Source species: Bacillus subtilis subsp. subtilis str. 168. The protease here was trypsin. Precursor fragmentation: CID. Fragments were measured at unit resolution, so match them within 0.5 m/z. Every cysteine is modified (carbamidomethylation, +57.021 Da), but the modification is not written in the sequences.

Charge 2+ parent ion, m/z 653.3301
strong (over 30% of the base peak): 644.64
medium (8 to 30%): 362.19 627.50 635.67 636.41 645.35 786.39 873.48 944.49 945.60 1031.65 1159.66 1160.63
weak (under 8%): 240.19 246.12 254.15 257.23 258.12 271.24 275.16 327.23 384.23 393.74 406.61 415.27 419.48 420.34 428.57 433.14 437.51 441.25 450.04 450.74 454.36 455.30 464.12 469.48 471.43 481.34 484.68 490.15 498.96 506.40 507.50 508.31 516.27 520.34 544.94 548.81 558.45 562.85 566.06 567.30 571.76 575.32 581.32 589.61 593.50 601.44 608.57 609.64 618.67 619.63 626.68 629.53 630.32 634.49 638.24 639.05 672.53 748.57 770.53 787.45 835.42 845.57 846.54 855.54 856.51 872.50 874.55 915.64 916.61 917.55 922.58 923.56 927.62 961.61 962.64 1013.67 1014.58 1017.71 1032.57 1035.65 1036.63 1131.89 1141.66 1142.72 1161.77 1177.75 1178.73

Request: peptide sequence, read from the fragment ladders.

Since the precursor at m/z 653.3301 has charge 2+, its neutral mass is 1304.646 Da.

Starting from water plus a proton (19.018), the y series reads from the C-terminus:
y? 362.19: +343.17 = a gap, not read here
y? 520.34: +158.15 = maybe A + S, or G + T; order not shown
y? 634.49: +114.15 = N
y? 748.57: +114.08 = N
y? 835.42: +86.85 = S
y? 922.58: +87.16 = S
y? 1035.65: +113.07 = L/I
From: last y ion; to: whole peptide (MH+); difference: 270.00 = maybe N + R; order not shown

Start at 1.007 (a proton) and follow the b series from the N-terminus:
b2 271.24: +270.23 = maybe N + R; order not shown
b3 384.23: +112.99 = L/I
b4 471.43: +87.20 = S
b5 558.45: +87.02 = S
b6 672.53: +114.08 = N
b7 786.39: +113.86 = N
b8 873.48: +87.09 = S
b9 944.49: +71.01 = A
b10 1031.65: +87.16 = S
b11 1159.66: +128.01 = K/Q
Subtract the last b ion from the whole peptide (MH+, less water): 127.98 = K/Q

What the steps support is <gap 270.23>LSSNNSAS(K/Q)(K/Q); they leave the rest open. Read L as L or I.

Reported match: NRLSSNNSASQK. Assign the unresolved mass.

270.23: NR, 270.144 by calculation
Calculated mass 1304.643 Da; observed 1304.646 Da.

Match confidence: 0.99
Labelled peaks:
  257.23 y2-H2O
  271.24 b2
  362.19 y3
  384.23 b3
  454.36 b4-NH3
  471.43 b4
  520.34 y5
  558.45 b5
  634.49 y6
  644.64 parent-H2O++
  672.53 b6
  748.57 y7
  786.39 b7
  787.45 b7 isotope
  835.42 y8
  855.54 b8-H2O
  873.48 b8
  874.55 b8 isotope
  922.58 y9
  923.56 y9 isotope
  927.62 b9-NH3
  944.49 b9
  945.60 b9 isotope
  1013.67 b10-H2O
  1014.58 b10-NH3
  1031.65 b10
  1032.57 b10 isotope
  1035.65 y10
  1036.63 y10 isotope
  1141.66 b11-H2O
  1142.72 b11-NH3
  1159.66 b11
  1160.63 b11 isotope